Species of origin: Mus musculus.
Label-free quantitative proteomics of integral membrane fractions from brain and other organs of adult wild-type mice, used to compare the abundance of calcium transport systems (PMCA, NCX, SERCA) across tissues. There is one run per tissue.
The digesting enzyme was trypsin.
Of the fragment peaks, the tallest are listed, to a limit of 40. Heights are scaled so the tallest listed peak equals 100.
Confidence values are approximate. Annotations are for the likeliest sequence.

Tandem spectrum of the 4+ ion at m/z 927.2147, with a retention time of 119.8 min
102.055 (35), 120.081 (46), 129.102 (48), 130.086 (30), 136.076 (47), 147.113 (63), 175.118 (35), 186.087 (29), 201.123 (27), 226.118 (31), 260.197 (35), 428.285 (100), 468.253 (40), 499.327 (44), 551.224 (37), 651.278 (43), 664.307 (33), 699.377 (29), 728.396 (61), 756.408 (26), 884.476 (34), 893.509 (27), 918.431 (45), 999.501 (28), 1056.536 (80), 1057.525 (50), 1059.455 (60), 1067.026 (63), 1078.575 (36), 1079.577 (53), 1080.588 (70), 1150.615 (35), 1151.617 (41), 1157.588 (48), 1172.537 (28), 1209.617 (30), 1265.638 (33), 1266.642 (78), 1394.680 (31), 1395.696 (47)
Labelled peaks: y1 (147.113), y2 (260.197), y4 (428.285), y5 (499.327), y7 (728.396), y9 (884.476), y10 (999.501), y11 (1056.536), y12 (1157.588), b12^2 (699.377), b18^2 (1067.026), b21^2 (1209.617), y1-H2O (129.102), y1-NH3 (130.086), b22-NH3^2 (1266.642), a2 (201.123), imm(E) (102.055), imm(Y) (136.076)
Putative peptide: VEPSHKSKIVEYLQSYDEITAMTGDGVNDAPALK
Reliability: good
PTMs: none | Calculated mass: 3704.8244 Da | Mass error: +1.4 ppm | Backbone bonds with an ion: 12 of 33 | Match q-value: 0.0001 | Neutral mass: 3704.830 Da | Order taken from the database: V1-Y12, L13-E18, I19-A21, G26-V27, N28-D29, P31-A32